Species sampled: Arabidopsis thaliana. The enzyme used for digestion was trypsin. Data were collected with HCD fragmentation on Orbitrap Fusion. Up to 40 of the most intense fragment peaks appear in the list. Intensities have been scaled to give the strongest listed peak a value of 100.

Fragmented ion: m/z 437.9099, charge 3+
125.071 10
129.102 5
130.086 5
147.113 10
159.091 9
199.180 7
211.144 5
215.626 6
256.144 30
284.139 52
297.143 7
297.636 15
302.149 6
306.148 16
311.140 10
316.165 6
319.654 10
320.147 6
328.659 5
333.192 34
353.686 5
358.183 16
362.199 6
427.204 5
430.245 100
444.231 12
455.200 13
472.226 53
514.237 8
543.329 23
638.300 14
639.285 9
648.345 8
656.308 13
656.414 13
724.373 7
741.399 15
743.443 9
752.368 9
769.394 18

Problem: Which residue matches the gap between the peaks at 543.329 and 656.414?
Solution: The distance between the peaks is 113.085, which fits the residue mass of leucine or isoleucine (L/I), 113.084.

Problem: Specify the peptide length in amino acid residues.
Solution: Residues: 11.

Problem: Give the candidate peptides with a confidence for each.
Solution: SNRNPSLLPWK [almost certain]

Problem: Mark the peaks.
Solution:
ion	m/z
y3	430.245
b4	472.226
internal PW	284.139
y2	333.192
internal PW-CO	256.144
y4	543.329
b7	769.394
b3	358.183
a7	741.399
b6-H2O	638.300
b6	656.308
b4-NH3	455.200
y5	656.414
a4	444.231
y1	147.113
b6-H2O++	319.654
b6-NH3	639.285
imm W	159.091
b7-NH3	752.368
y6	743.443
b6-NH3++	320.147
y3++	215.626
y2-NH3	316.165
y1-NH3	130.086
internal LP	211.144
b6++	328.659
y1-H2O	129.102

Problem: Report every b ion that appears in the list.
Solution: b3, b4, b6 and b7.

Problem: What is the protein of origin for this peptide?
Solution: Glyceraldehyde-3-phosphate dehydrogenase GAPA1, chloroplastic (GAPA1, P25856), residues 138 to 148 (not unique: other genes encoding it, 1).